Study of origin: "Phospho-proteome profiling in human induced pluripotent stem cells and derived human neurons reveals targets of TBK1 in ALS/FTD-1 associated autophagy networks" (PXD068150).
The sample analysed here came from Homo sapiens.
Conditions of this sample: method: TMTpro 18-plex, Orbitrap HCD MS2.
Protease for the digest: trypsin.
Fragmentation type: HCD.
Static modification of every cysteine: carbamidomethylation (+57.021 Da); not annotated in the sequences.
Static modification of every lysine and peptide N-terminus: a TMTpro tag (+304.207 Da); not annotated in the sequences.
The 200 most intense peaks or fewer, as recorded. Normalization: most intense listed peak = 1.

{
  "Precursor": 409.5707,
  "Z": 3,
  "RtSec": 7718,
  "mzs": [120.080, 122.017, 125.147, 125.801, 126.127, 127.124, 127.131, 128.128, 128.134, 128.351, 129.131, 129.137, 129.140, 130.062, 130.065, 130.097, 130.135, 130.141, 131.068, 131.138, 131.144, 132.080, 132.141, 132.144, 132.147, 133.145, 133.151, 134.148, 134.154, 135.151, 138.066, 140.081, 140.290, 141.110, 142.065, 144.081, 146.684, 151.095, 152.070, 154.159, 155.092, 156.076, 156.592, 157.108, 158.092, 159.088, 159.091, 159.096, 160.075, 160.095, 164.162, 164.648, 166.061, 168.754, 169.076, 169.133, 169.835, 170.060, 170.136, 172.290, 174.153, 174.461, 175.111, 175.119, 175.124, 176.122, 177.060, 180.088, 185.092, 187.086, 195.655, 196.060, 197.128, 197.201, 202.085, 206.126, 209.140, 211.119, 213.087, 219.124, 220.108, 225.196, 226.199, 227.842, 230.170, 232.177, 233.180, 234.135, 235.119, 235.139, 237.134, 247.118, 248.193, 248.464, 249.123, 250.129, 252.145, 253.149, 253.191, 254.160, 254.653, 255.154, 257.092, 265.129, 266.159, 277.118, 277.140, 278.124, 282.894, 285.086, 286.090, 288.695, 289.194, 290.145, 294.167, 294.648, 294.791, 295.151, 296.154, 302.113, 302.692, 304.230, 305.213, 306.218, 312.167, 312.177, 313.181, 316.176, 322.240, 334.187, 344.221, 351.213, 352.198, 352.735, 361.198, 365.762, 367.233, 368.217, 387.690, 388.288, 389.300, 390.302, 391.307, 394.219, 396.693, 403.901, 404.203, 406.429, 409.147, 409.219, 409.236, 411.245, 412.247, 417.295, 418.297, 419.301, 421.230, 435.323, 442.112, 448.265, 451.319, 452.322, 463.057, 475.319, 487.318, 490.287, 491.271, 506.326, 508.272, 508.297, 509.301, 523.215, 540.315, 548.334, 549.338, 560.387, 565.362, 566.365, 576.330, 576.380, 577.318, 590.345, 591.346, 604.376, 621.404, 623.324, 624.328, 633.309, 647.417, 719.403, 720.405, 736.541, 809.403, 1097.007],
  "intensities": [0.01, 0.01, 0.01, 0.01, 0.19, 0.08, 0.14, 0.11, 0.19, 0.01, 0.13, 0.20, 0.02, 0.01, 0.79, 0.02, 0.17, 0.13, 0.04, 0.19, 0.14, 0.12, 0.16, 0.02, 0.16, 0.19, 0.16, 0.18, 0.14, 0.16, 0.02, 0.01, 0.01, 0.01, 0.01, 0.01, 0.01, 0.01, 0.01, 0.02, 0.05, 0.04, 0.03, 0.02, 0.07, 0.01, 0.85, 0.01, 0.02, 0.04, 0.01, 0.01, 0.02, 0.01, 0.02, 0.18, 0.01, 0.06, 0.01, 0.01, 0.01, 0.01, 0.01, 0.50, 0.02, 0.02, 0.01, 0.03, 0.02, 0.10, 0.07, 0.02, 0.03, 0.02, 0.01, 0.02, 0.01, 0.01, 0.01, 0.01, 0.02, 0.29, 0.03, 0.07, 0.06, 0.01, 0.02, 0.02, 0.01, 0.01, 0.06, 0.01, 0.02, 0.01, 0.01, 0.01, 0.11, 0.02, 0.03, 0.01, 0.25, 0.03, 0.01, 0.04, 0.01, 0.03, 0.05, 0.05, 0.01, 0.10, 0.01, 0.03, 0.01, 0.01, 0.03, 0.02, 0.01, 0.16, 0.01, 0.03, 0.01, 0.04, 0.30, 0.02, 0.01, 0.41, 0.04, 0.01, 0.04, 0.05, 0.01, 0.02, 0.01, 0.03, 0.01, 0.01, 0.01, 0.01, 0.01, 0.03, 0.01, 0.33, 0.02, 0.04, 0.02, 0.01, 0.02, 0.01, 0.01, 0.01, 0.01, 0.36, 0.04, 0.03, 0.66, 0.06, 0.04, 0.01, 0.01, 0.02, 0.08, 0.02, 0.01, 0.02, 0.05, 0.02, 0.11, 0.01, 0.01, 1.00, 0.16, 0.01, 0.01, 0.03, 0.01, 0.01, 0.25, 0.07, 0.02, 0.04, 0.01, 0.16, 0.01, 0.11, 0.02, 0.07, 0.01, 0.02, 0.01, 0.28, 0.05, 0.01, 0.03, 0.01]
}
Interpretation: IWDPVHR
Confidence: 99%
PTMs: only the fixed ones
Formula: C51[13C]7H88N14[15N]2O13
Calculated mass: 1225.6892 Da
Share of listed intensity explained: 69%
Bonds covered: 6 of 6
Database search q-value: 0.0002
Species: Homo sapiens
Measured neutral mass: 1225.690 Da
Peak annotations: 126.127 = reporter, 127.124 = reporter, 127.131 = reporter, 128.128 = reporter, 128.134 = reporter, 129.131 = reporter, 129.137 = reporter, 129.140 = reporter, 130.135 = reporter, 130.141 = reporter, 131.138 = reporter, 131.144 = reporter, 132.141 = reporter, 132.144 = reporter, 132.147 = reporter, 133.145 = reporter, 133.151 = reporter, 134.148 = reporter, 134.154 = reporter, 135.151 = reporter, 156.592 = y2²⁺, 157.108 = y1-H2O, 158.092 = y1-NH3, 159.091 = imm. W, 159.096 = y1-NH3 iso1, 160.095 = imm. W iso1, 169.133 = internal-PV-CO, 170.136 = internal-PV-CO iso1, 175.119 = y1, 176.122 = y1 iso1, 185.092 = internal-DP-CO, 197.128 = internal-PV, 206.126 = y3²⁺, 209.140 = internal-VH-CO, 213.087 = internal-DP, 237.134 = internal-VH, 254.653 = y4²⁺, 255.154 = y4²⁺ iso1, 294.167 = y2-H2O, 295.151 = y2-NH3, 296.154 = y2-NH3 iso1, 302.113 = internal-WD, 305.213 = cleaved tag, 306.218 = cleaved tag iso1, 312.167 = y5²⁺, 312.177 = y2, 313.181 = y2 iso1, 334.187 = internal-PVH, 390.302 = a1, 391.307 = a1 iso1, 394.219 = y3-NH3, 396.693 = y6-NH3²⁺, 411.245 = y3, 412.247 = y3 iso1, 418.297 = b1, 419.301 = b1 iso1, 490.287 = y4-H2O, 491.271 = y4-NH3, 508.297 = y4, 509.301 = y4 iso1, 576.380 = a2, 604.376 = b2, 623.324 = y5, 624.328 = y5 iso1, 719.403 = b3, 720.405 = b3 iso1, 809.403 = y6